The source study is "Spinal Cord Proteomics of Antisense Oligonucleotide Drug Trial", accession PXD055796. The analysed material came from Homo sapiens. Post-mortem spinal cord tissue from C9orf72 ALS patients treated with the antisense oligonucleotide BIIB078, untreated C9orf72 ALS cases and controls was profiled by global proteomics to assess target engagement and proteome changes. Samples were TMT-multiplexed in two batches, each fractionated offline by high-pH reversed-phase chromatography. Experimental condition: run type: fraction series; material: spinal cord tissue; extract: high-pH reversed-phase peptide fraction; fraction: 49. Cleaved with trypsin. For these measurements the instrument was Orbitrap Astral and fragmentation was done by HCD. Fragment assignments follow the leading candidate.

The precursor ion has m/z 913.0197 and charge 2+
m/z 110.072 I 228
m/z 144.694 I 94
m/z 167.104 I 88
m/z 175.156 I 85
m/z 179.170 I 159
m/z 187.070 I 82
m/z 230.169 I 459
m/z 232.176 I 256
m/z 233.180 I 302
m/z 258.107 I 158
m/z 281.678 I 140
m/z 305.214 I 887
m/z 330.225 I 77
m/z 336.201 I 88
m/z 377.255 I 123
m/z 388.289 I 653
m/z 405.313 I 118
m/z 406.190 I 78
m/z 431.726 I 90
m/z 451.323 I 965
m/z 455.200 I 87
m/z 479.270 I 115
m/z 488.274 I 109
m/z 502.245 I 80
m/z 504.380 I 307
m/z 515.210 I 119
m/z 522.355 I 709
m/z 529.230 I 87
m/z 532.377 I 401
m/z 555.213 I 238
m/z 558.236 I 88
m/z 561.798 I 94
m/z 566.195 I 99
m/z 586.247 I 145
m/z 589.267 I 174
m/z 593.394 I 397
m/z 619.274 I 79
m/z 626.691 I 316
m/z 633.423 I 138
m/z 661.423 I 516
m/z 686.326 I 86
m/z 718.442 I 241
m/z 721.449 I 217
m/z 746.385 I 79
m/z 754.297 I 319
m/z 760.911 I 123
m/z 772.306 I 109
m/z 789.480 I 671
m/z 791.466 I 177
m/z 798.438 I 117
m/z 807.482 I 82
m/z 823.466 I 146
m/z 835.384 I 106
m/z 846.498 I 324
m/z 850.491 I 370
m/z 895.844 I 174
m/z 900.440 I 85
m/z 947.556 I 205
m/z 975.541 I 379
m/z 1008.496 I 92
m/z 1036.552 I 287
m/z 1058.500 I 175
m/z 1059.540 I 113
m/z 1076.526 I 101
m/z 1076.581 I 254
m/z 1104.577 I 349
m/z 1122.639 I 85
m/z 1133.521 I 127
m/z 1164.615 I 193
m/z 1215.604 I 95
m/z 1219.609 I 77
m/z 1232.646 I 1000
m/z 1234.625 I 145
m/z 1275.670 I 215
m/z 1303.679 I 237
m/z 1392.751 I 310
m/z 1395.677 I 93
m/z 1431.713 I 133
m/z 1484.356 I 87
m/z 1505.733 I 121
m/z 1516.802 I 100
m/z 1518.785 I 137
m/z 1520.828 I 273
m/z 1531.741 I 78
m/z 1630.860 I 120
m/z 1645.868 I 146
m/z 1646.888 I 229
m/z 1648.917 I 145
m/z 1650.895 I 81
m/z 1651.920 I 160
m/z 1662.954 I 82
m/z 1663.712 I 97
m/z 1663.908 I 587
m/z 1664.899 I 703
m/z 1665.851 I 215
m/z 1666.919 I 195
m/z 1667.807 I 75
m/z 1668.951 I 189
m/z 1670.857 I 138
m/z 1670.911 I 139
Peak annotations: {"y1 +K[TMTpro]": 451.323, "y2 +A": 522.355, "y3 +A": 593.394, "y4 +Q": 721.449, "y5 +E": 850.491, "y7 +GE": 1036.552, "y9 +GA": 1164.615, "b2 +K[TMTpro]V": 532.377, "b3 +E": 661.423, "b4 +G": 718.442, "b5 +A": 789.480, "b6 +G": 846.498, "b7 +E": 975.541, "b7^2+": 488.274, "b8 +E": 1104.577, "b9 +Q": 1232.646, "b10 +A": 1303.679, "b7-H2O^2+": 479.270, "b9-NH3": 1215.604, "a1": 405.313, "a2": 504.380, "a3": 633.423, "internal EG": 187.070, "internal EQ": 258.107, "tag ion": 305.214}
Proposed peptides:
1. K[TMTpro]VEGAGEEQAAK[TMTpro] (confident)
Modified residues: a TMTpro tag on K1 and a TMTpro tag on K12
Chemical formula: C66[13C]14H135N17[15N]4O26
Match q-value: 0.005
Protein match: Neurofilament light polypeptide (NEFL, P07196)
Organism: Homo sapiens
Neutral mass: 1824.025 Da
Stretches of unproven order: K1-V2